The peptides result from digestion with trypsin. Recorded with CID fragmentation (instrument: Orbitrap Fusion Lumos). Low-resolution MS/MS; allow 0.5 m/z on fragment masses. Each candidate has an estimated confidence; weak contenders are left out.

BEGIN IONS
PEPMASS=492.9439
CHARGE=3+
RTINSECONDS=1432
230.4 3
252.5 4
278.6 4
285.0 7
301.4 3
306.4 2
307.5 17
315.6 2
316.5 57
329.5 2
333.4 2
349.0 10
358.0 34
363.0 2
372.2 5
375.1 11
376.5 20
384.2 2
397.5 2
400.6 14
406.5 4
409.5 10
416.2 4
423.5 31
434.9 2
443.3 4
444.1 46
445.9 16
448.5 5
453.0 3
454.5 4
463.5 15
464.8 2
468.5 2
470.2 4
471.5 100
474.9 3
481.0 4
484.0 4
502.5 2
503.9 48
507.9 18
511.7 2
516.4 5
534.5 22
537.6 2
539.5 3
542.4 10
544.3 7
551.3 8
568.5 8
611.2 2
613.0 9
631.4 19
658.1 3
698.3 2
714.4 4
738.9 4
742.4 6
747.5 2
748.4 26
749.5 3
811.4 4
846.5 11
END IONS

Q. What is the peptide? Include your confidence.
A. [TMT6plex]-AVAPPT[Phospho]PASK[TMT6plex]
Chance of being right: 99%
Other contenders: none found

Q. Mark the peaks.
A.
b3	471.5
y4^2	316.5
y7^2	503.9
y5-98^2	358.0
b7-98^2	423.5
y3	534.5
y1	376.5
y4	631.4
b8^2	507.9
y2	463.5
b2	400.6
b6-98^2	375.1
b6	846.5
b9-18^2	542.4
b9^2	551.3
b4	568.5
y3-18	516.4
y6-98^2	406.5
y8^2	539.5
b1	301.4
b9-98^2	502.5

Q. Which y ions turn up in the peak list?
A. y1, y2, y3, y4, y7 and y8.

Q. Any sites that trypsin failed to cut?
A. Zero missed sites.

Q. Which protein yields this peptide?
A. Chromobox protein homolog 2 (CBX2, Q14781), residues 418 to 427.

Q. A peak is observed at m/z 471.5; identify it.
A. m/z 471.5 is assigned as b3, that is, the first 3 residues (AVA), charge 1+.